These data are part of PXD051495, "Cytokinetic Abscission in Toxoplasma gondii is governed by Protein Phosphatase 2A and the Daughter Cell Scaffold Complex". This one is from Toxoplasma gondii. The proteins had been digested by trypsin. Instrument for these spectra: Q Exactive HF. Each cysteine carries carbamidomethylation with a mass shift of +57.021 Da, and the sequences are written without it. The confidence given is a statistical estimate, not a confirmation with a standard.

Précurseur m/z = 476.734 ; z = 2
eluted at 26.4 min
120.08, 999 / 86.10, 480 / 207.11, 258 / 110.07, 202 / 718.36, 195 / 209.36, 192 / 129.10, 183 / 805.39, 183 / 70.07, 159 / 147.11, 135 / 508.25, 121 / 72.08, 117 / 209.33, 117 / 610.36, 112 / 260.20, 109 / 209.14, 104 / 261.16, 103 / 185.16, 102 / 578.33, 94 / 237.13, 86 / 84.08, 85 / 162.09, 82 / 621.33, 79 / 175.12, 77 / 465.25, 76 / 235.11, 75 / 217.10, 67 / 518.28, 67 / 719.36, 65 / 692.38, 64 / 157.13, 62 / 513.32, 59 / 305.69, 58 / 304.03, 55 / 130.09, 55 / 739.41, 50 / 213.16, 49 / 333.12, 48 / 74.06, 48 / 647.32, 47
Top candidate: FSAEEELK
Match confidence: firm
Modifications: none
Calculated monoisotopic mass: 951.4549 Da
Explained intensity: 55%
Bonds covered: 6 of 7
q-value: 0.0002
Protein: V-type proton ATPase subunit G (TGME49_246560, A0A125YRR9)
Location: 41-48
Species: Toxoplasma gondii
Order not shown by the fragments: none
Fragment assignments: 147.11 -> y1, 260.20 -> y2, 518.28 -> y4, 647.32 -> y5, 718.36 -> y6, 805.39 -> y7, 235.11 -> b2, 129.10 -> y1-H2O, 130.09 -> y1-NH3, 217.10 -> b2-H2O, 207.11 -> a2, 84.08 -> Imm-K-NH3, 86.10 -> Imm-L/I, 120.08 -> Imm-F